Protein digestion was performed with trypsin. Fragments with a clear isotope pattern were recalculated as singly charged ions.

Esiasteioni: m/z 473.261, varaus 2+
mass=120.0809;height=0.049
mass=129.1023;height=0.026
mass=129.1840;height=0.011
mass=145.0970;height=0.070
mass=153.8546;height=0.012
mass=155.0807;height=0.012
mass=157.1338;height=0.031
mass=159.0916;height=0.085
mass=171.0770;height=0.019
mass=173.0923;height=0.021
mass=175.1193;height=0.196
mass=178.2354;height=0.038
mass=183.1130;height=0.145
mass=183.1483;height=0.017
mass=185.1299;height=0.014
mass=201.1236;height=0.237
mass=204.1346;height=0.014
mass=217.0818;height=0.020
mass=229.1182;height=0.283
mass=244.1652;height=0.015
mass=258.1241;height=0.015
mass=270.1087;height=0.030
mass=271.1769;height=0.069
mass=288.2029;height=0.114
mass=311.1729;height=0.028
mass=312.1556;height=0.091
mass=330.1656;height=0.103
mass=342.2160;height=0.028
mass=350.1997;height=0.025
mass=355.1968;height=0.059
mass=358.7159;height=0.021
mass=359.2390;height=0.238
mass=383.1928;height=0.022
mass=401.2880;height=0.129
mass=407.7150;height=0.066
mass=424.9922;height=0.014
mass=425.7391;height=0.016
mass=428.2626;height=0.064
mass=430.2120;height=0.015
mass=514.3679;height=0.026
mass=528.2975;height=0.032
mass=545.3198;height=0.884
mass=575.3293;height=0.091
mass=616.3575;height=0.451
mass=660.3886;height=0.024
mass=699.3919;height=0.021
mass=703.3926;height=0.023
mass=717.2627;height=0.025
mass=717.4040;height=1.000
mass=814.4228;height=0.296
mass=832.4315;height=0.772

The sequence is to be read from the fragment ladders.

At charge 2+, a precursor m/z of 473.261 gives a neutral mass of 944.507 Da.

The y series goes from the C-terminus, and its starting value is water plus a proton (19.018):
y1 175.1193: +156.1015 = R
y2 288.2029: +113.0836 = L/I
y3 359.2390: +71.0361 = A
y4 545.3198: +186.0808 = W
y5 616.3575: +71.0377 = A
y6 717.4040: +101.0465 = T
y7 832.4315: +115.0275 = D
Subtract the last y ion from the whole peptide (MH+): 113.08 = L/I

Reading the b ions from the N-terminus, with a proton (1.007) as the start:
b2 229.1182: +228.1109 = perhaps D + L/I, or E + V, or M + P (order unknown)
b3 330.1656: +101.0474 = T

matched_peptide = LDTAWALR; calculated_mass = 944.508 Da. These steps cannot tell L from I.

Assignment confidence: near certain
Peak identities:
m/z 145.0970: internal TA-CO
m/z 155.0807: internal TA-H2O
m/z 157.1338: internal AL-CO
m/z 159.0916: immonium W
m/z 173.0923: internal TA
m/z 175.1193: y1
m/z 185.1299: internal AL
m/z 201.1236: a2
m/z 217.0818: internal DT
m/z 229.1182: b2
m/z 258.1241: internal AW
m/z 271.1769: y2-NH3
m/z 288.2029: y2
m/z 312.1556: b3-H2O
m/z 330.1656: b3
m/z 342.2160: y3-NH3
m/z 350.1997: y6-H2O++
m/z 359.2390: y3
m/z 383.1928: b4-H2O
m/z 407.7150: y7-H2O++
m/z 528.2975: y4-NH3
m/z 545.3198: y4
m/z 616.3575: y5
m/z 699.3919: y6-H2O
m/z 717.4040: y6
m/z 814.4228: y7-H2O
m/z 832.4315: y7